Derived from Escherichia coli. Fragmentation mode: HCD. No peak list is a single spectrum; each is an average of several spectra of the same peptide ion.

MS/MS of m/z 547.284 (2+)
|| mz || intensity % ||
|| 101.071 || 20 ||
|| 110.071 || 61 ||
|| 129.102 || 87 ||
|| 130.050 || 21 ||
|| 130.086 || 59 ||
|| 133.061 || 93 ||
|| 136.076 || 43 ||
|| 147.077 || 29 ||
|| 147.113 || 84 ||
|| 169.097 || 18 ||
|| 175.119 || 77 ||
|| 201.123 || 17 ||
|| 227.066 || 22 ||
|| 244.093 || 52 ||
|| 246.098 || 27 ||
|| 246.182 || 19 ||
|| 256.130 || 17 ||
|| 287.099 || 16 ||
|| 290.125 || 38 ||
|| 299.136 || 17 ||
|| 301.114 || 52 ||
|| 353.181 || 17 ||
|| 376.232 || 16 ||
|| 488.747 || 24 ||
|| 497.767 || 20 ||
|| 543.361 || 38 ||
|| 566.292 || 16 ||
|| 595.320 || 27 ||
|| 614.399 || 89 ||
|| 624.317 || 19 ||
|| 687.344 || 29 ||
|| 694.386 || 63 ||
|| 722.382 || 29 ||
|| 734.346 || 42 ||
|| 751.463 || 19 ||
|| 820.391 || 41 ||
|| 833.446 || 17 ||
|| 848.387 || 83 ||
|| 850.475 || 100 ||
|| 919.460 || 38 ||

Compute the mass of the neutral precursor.
1092.553 Da, the result of (m/z minus 1.00728) times 2.

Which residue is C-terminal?
That is lysine (K).

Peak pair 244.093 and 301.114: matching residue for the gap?
A residue mass of 57.021, that of glycine (G), matches the observed gap of 57.021.

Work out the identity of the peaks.
imm. Q 101.071, y1+ 169.097, b2-NH3+ 227.066, b2+ 244.093, b3+ 301.114, y5+ 595.320, y6+ 694.386, y8-NH3+ 833.446, y8+ 850.475

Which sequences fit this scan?
1. DQGVVVNNVK and a sodium ion in place of a proton (+21.982 Da), position not fixed by the fragments: 0.99

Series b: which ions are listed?
b2 and b3.